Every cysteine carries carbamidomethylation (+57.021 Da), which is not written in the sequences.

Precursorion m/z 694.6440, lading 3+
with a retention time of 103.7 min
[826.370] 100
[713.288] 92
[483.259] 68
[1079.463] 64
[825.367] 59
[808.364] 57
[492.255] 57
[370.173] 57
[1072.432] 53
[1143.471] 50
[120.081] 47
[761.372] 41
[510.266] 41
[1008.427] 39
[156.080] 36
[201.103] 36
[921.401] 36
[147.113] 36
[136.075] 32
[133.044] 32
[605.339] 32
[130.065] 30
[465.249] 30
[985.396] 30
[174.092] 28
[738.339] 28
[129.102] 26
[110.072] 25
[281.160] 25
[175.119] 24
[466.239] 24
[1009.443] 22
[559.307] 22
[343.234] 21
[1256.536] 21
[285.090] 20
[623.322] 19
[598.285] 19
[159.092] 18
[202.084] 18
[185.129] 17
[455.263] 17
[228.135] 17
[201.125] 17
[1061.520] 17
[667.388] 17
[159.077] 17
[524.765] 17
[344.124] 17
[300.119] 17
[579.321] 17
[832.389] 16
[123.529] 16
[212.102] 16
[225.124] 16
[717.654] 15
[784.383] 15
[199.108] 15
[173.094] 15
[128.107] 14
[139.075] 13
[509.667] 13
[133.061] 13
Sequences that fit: {"[Acetyl]-WDPTGNLLASCSDDM[Oxidation]TLK": "85%"}
Modified residues: acetylation on the N-terminus and oxidation on M15; Calculated monoisotopic mass: 2080.9082 Da; Precursor error: +1.0 ppm; Share of listed intensity explained: 53%; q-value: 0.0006; Order taken from the database: W1-D2, P3-N6, D13-L17
Interpreted peaks:
- 129.102: y1-H2O
- 133.044: C(cam) immonium
- 147.113: y1
- 159.092: W immonium
- 201.103: a1
- 343.234: y3-H2O
- 344.124: b2
- 370.173: PTGN internal
- 483.259: PTGNL internal
- 559.307: y5-CH4SO
- 713.288: b6
- 738.339: y6
- 761.372: y7-CH4SO
- 808.364: b7-H2O
- 825.367: y7
- 826.370: b7
- 921.401: y8-CH4SO
- 985.396: y8
- 1008.427: y9-CH4SO
- 1072.432: y9
- 1079.463: y10-CH4SO
- 1143.471: y10
- 1256.536: y11

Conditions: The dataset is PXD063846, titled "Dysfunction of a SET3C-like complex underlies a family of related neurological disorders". The biological source of the sample is Mus musculus. The sample: strain: Flp-In T-REx 293; material: cells; genotype: TBLR1 knockout; treatment: bait: wild-type TBLR1-mCherry. The proteins were cleaved with trypsin. Fragmented using HCD.